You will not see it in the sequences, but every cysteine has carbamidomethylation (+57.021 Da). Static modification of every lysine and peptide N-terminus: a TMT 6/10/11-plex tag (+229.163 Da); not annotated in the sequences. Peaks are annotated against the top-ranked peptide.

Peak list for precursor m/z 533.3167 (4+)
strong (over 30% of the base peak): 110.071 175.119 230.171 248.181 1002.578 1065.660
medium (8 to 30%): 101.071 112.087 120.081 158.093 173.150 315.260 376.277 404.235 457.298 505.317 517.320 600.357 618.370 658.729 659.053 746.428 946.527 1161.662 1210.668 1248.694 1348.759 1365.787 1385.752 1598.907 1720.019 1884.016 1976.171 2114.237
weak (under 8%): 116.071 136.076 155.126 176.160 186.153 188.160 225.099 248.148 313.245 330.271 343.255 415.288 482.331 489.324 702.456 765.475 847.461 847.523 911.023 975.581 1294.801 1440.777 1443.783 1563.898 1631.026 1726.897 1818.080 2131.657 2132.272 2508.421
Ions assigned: imm. H 110.071; imm. R-NH3 112.087; imm. F 120.081; intact tag 230.171; a1 315.260; b1 343.255; y1 376.277; b2-NH3 482.331; y2 505.317; y4 765.475; b7-NH3 1348.759; b7 1365.787
Peptide: LRPHCKDFLEK
Probability correct: 90%
Modified residues: only the fixed ones
Chemical formula: C88[13C]12H163N22[15N]3O23S
Explained intensity: 30%
Backbone bonds with an ion: 4 of 10
From protein: RNA polymerase II subunit A C-terminal domain phosphatase (CTDP1, Q9Y5B0)
Precursor neutral mass: 2129.238 Da
Stretches of unproven order: R2-D7, F8-L9

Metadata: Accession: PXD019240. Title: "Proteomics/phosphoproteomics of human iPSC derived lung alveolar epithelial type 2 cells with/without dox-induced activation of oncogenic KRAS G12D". Species: Homo sapiens. Recorded for this sample: strain: iPSC line with NKX2-1 GFP and SFTPC tdTomato reporters; material: iPSC-derived alveolar epithelial type 2 cells; genotype: doxycycline-inducible KRAS G12D in AAVS1; extract: whole proteome; tmt mix: doxycycline vs vehicle. The peptides come from proteins digested with trypsin. Acquisition was done on Q Exactive HF-X. Processing: isotope clusters collapsed and converted to charge 1; other peaks left as measured.